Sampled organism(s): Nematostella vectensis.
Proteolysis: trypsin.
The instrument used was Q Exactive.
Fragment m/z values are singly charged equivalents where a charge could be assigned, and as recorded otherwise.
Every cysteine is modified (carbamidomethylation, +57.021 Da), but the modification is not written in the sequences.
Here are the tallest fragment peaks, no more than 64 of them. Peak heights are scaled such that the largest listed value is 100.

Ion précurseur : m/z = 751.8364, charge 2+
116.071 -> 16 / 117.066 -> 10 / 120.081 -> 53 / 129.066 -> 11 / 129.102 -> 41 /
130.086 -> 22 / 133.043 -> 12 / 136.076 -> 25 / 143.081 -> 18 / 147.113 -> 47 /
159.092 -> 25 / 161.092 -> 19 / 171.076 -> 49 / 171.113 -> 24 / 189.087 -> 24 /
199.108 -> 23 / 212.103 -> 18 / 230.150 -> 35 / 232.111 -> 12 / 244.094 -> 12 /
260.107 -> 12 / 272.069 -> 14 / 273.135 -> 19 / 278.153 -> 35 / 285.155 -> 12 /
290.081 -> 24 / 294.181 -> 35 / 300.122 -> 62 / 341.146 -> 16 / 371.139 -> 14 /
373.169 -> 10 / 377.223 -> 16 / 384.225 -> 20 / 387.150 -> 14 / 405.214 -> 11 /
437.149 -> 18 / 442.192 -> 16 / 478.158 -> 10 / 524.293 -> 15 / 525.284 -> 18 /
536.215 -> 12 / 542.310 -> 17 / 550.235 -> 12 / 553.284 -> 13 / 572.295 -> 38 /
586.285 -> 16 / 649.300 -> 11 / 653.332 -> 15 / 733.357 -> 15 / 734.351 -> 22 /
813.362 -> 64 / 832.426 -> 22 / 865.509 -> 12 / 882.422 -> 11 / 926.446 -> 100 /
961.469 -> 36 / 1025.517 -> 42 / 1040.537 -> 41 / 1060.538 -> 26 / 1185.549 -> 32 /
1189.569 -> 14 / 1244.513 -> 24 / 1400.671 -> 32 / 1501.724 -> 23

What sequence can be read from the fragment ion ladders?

The neutral mass calculated from the precursor m/z 751.8364 and charge 2+ is 1501.658 Da.

y series from the C-terminal end, starting value H2O + H+ (19.018):
y1 147.113: +128.095 = K
y2 278.153: +131.040 = M
y3 377.223: +99.070 = V
y4 524.293: +147.070 = F
y5 653.332: +129.039 = E
y6 813.362: +160.030 = C(+57.02)
y7 926.446: +113.084 = L/I
y8 1025.517: +99.071 = V
y9 1185.549: +160.032 = C(+57.02)
From the last y ion to the intact peptide (MH+): 317.12 = tentatively M + W, order unknown

b fragments, read from the N-terminus, starting with one proton (1.007):
b2 189.087: +188.080 = tentatively G + M, or S + T, order unknown
b4 478.158: +289.071 = tentatively C(+57.02) + E, order unknown

Across the two ladders, b 189.087 to the complement of y 1185.549: 129.04 = E

Putting the steps together: <gap 188.080>ECVLCEFVMK. This is not a full sequence. L = Leu or Ile.

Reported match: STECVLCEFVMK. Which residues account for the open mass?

188.080 = ST (calculated 188.080)
Peptide mass: 1501.662 Da (calculated).

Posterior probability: 99%
Ion assignments: immonium F at 120.08, y1-H2O at 129.10, y1-NH3 at 130.09, immonium C(cam) at 133.04, y1 at 147.11, a2 at 161.09, b2-H2O at 171.08, b2 at 189.09, y2 at 278.15, b3-H2O at 300.12, y3 at 377.22, int. CEF at 437.15, b4 at 478.16, y4 at 524.29, int. CEFV at 536.22, int. LCEF at 550.24, y5 at 653.33, y6 at 813.36, y7 at 926.45, y8 at 1025.52, y9 at 1185.55